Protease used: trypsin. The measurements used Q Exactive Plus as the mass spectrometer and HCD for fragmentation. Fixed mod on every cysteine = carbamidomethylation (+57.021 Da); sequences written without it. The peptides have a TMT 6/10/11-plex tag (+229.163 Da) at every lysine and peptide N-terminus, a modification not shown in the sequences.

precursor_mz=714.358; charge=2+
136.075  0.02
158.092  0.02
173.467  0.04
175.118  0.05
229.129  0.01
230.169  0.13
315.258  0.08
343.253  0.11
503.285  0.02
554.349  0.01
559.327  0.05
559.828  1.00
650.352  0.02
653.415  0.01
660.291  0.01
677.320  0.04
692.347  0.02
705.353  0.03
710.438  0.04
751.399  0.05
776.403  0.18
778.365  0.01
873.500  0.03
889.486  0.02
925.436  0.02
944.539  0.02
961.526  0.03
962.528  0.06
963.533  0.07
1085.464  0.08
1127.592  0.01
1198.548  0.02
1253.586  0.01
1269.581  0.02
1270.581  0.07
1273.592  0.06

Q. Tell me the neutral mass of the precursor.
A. It is 1426.701 Da, since (m/z − 1.00728) × 2 gives that value.

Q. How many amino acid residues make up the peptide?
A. Residues: 11.

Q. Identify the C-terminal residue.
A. Arginine (R).

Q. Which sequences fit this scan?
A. ICFTPSSSSGR (99%)

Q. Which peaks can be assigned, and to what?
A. 158.092 y1-NH3, 175.118 y1, 230.169 tag ion, 315.258 a1, 343.253 b1, 503.285 b2, 650.352 b3, 660.291 y7-NH3, 677.320 y7, 705.353 precursor-H2O^2, 751.399 b4, 778.365 y8, 925.436 y9, 1085.464 y10

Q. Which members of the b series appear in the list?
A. b1, b2, b3 and b4.

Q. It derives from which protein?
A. GOLD domain-containing protein (CTHT_0045130, G0S9A5, Chaetomium thermophilum), residues 100 to 110.